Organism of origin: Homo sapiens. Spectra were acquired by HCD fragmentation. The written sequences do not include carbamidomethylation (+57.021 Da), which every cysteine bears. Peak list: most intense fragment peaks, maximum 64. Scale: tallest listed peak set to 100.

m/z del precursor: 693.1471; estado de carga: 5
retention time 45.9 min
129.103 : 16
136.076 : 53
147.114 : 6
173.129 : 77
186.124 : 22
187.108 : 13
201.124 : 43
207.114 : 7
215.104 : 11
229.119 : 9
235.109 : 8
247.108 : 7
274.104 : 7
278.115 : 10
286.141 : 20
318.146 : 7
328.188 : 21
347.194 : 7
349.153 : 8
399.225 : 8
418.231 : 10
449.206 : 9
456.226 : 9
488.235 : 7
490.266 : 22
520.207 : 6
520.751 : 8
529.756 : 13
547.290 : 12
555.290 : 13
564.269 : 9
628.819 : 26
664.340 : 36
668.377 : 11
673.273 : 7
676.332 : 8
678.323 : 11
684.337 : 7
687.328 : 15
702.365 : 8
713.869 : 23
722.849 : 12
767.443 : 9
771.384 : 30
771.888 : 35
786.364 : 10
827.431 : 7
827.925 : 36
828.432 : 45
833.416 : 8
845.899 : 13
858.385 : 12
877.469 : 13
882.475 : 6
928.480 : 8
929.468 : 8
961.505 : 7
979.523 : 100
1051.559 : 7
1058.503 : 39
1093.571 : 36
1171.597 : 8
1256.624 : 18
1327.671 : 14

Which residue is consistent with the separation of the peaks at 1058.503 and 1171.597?
The separation is 113.094, consistent with leucine or isoleucine (L/I) at residue mass 113.084.

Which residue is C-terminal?
Lysine, symbol K.

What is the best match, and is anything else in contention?
TVGKPEDTTEISDAYTVIDVAYNPDVLHAAEK
Match probability: 99%

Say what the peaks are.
{"y1+": 147.114, "y3+": 347.194, "y4+": 418.231, "y5+": 555.290, "y6+": 668.377, "y7+": 767.443, "y8+": 882.475, "y9+": 979.523, "y9++": 490.266, "y10+": 1093.571, "y10++": 547.290, "y11+": 1256.624, "y11++": 628.819, "y12+": 1327.671, "y12++": 664.340, "y13++": 713.869, "y14++": 771.384, "y15++": 827.925, "y16++": 877.469, "b2+": 201.124, "b9+": 929.468, "b10+": 1058.503, "b10++": 529.756, "b11+": 1171.597, "b13++": 687.328, "b14++": 722.849, "y1-H2O+": 129.103, "y9-H2O+": 961.505, "b9-H2O++": 456.226, "b10-H2O++": 520.751, "b13-H2O++": 678.323, "b16-H2O++": 845.899, "a2+": 173.129, "int. GK": 186.124, "int. DV-CO": 187.108, "int. AY-CO": 207.114, "int. DV": 215.104, "int. ID": 229.119, "int. AY": 235.109, "int. SDA": 274.104, "int. YN": 278.115, "int. DVA": 286.141, "int. VID": 328.188, "int. AYN": 349.153, "int. IDVA": 399.225, "int. DVAY": 449.206, "int. PEDTTE": 673.273, "immonium Y": 136.076, "y14++ isotope": 771.888, "y15++ isotope": 828.432}